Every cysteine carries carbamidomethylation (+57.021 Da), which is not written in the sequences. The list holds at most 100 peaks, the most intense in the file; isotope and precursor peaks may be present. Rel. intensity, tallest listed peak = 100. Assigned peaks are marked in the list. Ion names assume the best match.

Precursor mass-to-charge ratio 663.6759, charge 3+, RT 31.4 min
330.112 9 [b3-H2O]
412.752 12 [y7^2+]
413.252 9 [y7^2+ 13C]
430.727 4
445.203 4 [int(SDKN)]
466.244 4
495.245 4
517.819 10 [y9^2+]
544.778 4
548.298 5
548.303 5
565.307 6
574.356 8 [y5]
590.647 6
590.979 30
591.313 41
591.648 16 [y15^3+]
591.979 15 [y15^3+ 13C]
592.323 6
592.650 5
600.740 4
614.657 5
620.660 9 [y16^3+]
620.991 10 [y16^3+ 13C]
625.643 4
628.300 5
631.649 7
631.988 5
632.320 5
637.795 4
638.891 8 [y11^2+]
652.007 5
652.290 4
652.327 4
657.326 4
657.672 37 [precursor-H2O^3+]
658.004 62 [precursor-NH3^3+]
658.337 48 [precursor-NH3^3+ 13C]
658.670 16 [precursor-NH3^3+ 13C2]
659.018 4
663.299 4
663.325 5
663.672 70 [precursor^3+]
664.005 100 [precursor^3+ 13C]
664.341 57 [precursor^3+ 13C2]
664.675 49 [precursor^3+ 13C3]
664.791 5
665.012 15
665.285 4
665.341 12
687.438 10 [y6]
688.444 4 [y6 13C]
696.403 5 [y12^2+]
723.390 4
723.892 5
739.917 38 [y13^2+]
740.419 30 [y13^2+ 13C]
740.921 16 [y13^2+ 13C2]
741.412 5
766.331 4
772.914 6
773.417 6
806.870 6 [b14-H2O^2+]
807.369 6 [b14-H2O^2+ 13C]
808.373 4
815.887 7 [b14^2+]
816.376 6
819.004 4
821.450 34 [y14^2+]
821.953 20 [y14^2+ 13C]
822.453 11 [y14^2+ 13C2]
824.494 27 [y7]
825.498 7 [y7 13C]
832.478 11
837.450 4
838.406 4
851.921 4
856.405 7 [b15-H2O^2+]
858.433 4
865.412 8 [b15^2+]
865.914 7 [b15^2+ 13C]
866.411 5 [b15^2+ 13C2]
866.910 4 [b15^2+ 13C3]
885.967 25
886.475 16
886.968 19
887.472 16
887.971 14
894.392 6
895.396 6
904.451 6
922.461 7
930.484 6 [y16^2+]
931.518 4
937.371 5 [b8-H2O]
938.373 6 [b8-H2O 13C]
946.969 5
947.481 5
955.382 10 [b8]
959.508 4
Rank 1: ESMYSDKNPLHLTNVLK
Probability: 0.99
Close rivals: none in contention
Mods: none
Elemental formula: C87H141N23O28S
Monoisotopic mass: 1988.0037 Da
Precursor error: +1.1 ppm
Intensity explained: 66%
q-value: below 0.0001
Precursor neutral mass: 1988.006 Da
Stretches of unproven order: K7-N8, P9-L10, T13-N14, L16-K17

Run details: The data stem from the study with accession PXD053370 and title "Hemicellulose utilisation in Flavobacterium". The material is from Flavobacterium sp. F52. Sample conditions: strain: DSM2064 (UW101); material: whole cells; medium: minimal A medium with xyloglucan. The protease used was trypsin. Measurements were performed with Orbitrap Fusion as the instrument.